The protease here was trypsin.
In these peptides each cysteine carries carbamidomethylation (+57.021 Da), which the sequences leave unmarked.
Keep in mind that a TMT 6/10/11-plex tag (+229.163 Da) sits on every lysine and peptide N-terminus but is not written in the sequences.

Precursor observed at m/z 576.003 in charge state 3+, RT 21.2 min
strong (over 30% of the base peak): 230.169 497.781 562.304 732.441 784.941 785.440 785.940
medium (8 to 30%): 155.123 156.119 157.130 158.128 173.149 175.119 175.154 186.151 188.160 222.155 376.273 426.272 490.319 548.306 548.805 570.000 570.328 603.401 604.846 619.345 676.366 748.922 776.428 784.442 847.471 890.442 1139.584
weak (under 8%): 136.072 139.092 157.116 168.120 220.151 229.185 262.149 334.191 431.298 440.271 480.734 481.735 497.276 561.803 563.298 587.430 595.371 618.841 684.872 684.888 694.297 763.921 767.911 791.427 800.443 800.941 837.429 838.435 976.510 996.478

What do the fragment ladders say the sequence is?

Precursor at m/z 576.003 and 3+, hence neutral mass 1724.987 Da.

y ladder, starting at 19.018 for water plus a proton, read from the C-terminus:
y1 376.273: +357.255 = K(+229.16)
y2 490.319: +114.046 = N
y3 603.401: +113.082 = L/I
y4 732.441: +129.040 = E
y5 847.471: +115.030 = D
y6 976.510: +129.039 = E
y7 1139.584: +163.074 = Y
MH+ - last y ion: 586.41 = K(+229.16) with the terminal +229.16

Peptide: KYEDEINK | calculated mass: 1724.992 Da. The masses do not tell L from I, so that choice is not read from the ladders.

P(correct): 0.99
Matched peaks:
* 230.169 = whole tag
* 376.273 = y1
* 440.271 = b3²⁺
* 490.319 = y2
* 497.781 = b4²⁺
* 562.304 = b5²⁺
* 570.000 = precursor-H2O³⁺
* 570.328 = precursor-NH3³⁺
* 587.430 = b1
* 603.401 = y3
* 618.841 = b6²⁺
* 619.345 = b6²⁺+i
* 732.441 = y4
* 847.471 = y5
* 976.510 = y6
* 1139.584 = y7